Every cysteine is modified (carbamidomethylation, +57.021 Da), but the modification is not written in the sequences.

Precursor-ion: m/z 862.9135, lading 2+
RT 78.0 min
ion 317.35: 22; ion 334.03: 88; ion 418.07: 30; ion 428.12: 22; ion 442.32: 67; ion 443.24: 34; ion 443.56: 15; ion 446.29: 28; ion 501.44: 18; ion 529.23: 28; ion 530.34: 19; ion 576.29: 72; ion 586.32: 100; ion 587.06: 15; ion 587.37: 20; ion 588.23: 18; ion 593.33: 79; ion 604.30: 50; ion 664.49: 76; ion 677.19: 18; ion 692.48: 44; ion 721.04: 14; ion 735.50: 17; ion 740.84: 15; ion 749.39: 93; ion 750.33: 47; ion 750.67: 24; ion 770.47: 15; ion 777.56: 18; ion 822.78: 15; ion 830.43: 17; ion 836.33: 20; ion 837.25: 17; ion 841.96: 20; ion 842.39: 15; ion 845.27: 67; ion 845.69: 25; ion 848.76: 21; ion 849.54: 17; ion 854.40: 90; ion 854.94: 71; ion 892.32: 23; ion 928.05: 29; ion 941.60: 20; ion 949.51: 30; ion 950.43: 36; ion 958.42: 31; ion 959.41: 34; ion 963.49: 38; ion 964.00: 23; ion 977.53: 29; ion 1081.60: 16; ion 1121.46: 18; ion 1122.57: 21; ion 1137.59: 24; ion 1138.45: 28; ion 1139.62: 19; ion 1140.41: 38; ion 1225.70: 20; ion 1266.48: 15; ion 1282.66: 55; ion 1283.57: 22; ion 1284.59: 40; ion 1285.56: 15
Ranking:
1. ADVSAGSGMTVYGSPLGR (confident, 99%)
Modifications: none | Formula: C72H117N21O26S | Share of listed intensity explained: 22% | Order taken from the database: A1-G6, G8-M9, T10-V11, P15-R18
Peak annotations:
442.32	y4
501.44	b6
529.23	y5
586.32	y6
749.39	y7
750.33	y7 isotope
830.43	y8-H2O
949.51	y9
958.42	b11-H2O
1121.46	b12-H2O
1137.59	y11

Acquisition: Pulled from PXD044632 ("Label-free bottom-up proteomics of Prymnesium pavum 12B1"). The biological source of the sample is Prymnesium parvum. Conditions of this sample: strain: 12B1; material: lyophilized cell pellet; extract: tryptic peptides (urea/SDS lysate). Digestion of the proteins employed trypsin. How were the spectra acquired? On Orbitrap Fusion, using CID. The fragment scans are low resolution (about ±0.5 m/z).